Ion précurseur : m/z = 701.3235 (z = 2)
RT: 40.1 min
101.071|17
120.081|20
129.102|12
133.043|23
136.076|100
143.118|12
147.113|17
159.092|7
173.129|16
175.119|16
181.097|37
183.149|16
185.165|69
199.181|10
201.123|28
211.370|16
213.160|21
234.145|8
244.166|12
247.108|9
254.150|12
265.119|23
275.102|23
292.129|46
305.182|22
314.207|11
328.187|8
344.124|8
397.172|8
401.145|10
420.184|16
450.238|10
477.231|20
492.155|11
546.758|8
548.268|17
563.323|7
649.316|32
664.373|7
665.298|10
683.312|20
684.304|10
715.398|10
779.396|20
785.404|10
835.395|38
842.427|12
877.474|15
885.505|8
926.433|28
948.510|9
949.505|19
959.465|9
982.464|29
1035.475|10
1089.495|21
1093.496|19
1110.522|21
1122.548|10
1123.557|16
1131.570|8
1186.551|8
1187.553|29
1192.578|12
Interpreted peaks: y1-H2O 129.102, imm C(cam) 133.043, imm Y 136.076, y1 147.113, a2 265.119, b2-H2O 275.102, y4 450.238, b4-H2O 492.155, y10-NH3 2+ 546.758, y5 563.323, y6 664.373, y7-CH4SO 715.398, y7 779.396, y9-CH4SO 885.505, y9 949.505
Suggested sequence: EYC[+57.0215]GLDTLGM[+15.9949]VK
Reliability: very strong
Modified residues: carbamidomethylation on C3 and oxidation on M10
Molecular formula: C59H96N14O21S2
Calculated mass: 1400.6316 Da
Protein match: Slr0569 protein (slr0569, Q55395)
Position in protein: 475-486
Organism: Synechocystis sp.
Measured neutral mass: 1400.632 Da

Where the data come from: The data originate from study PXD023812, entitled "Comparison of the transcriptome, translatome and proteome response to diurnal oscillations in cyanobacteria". The sample under study is from Synechocystis sp. PCC 6803 substr. GT-I. Conditions of this sample: strain: PCC 6803 substrain GT-I; material: cells; medium: BG-11; setting: turbidostat photobioreactor, artificial day-night light regime, 7% CO2. The protein sample was treated with trypsin for digestion. Instrument: Q Exactive HF, HCD.